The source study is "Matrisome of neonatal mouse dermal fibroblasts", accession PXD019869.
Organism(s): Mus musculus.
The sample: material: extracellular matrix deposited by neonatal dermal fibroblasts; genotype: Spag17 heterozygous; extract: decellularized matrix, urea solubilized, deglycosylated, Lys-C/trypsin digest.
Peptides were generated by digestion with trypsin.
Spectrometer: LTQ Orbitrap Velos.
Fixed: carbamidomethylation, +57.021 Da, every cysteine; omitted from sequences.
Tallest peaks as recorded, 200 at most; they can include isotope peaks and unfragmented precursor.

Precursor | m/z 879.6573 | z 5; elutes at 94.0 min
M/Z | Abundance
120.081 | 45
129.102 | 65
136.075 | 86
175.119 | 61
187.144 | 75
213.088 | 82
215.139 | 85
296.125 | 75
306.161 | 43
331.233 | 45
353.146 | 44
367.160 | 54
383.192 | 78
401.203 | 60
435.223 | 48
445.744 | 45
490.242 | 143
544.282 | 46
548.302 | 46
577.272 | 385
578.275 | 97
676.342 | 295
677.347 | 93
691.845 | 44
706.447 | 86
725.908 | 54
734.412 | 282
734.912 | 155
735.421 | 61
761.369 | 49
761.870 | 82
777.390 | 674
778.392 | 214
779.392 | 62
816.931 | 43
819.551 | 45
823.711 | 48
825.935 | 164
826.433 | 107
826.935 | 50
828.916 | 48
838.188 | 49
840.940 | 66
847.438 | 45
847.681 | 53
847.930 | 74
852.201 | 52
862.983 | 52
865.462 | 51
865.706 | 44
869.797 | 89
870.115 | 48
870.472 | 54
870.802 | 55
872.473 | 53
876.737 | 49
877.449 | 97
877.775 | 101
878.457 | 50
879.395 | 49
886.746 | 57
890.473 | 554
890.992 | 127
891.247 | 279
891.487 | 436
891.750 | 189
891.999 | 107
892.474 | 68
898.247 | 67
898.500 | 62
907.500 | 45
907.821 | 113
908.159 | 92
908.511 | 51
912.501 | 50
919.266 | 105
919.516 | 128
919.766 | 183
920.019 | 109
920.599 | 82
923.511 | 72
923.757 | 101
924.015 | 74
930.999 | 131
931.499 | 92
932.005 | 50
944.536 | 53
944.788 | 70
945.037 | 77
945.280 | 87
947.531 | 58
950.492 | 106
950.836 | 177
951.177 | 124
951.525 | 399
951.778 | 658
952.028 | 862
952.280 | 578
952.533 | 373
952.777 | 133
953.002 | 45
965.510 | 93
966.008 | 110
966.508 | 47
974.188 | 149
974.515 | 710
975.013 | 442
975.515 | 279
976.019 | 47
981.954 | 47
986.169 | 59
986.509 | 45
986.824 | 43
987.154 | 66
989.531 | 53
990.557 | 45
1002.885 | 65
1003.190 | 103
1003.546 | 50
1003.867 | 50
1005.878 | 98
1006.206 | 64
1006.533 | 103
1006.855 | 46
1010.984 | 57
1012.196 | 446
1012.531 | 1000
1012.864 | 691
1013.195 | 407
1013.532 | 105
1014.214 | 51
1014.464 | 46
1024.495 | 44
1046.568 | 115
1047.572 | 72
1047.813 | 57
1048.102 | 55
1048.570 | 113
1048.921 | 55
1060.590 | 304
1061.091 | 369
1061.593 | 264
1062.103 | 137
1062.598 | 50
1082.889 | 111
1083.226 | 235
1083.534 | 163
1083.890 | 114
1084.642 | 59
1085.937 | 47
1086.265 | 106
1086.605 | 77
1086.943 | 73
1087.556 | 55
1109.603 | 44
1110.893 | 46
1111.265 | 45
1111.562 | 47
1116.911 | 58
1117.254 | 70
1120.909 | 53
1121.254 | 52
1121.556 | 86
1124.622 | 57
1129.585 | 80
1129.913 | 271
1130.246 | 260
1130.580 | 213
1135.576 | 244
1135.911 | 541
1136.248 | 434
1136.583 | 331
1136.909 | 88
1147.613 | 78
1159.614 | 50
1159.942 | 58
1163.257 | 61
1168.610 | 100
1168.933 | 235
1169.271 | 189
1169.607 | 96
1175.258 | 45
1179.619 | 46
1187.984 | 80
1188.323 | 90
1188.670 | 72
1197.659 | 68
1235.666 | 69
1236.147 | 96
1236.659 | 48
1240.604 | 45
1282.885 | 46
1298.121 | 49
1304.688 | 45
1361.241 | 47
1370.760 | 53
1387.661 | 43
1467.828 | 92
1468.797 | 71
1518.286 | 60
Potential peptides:
- DGQERDAPIVNRVVTPLSPPTNLHLEANPDTGVLTVSWER selected as M+1 - outside chance, 35%
- DGQERDAPIVNRVVTPLSPPTN[+0.9840]LHLEANPDTGVLTVSWER - outside chance, 35%
- DGQERDAPIVNRVVTPLSPPTNLHLEAN[+0.9840]PDTGVLTVSWER - outside chance, 15%
Protein match: Fibronectin (Fn1, P11276) | Neutral mass: 4393.250 Da (M+1 peak)
Peaks accounted for (first sequence): y1 (175.12), y3 (490.24), y4 (577.27), y5 (676.34), y6 (777.39), y7 (890.47), y7(2+) (445.74), y8 (989.53), y9 (1046.57), y10 (1147.61), b15(2+) (825.94), b17(2+) (931.00), b18(2+) (974.52), b23(2+) (1235.67), b24(3+) (869.80), b25(3+) (907.50), b26(3+) (950.49), b27(3+) (974.19), b28(3+) (1012.20), b30(3+) (1082.89), b32(3+) (1135.58), b33(3+) (1168.61), y7-H2O (872.47), y10-H2O (1129.59), b15-H2O(2+) (816.93), b16-H2O(2+) (865.46), b18-H2O(2+) (965.51), int. SPPT (383.19), y4+i (578.28), y5+i (677.35), y6+i (778.39), y6+2i (779.39), b15(2+)+i (826.43), b15(2+)+2i (826.94), b17(2+)+i (931.50), b17(2+)+2i (932.01), b18-H2O(2+)+i (966.01), b18-H2O(2+)+2i (966.51), b18(2+)+i (975.01), b18(2+)+2i (975.52), b18(2+)+3i (976.02), b28(3+)+i (1012.53), b28(3+)+2i (1012.86), b28(3+)+3i (1013.20), y9+i (1047.57), b30(3+)+i (1083.23), y10-H2O+i (1130.58), b32(3+)+i (1135.91), b32(3+)+2i (1136.25), b32(3+)+3i (1136.58)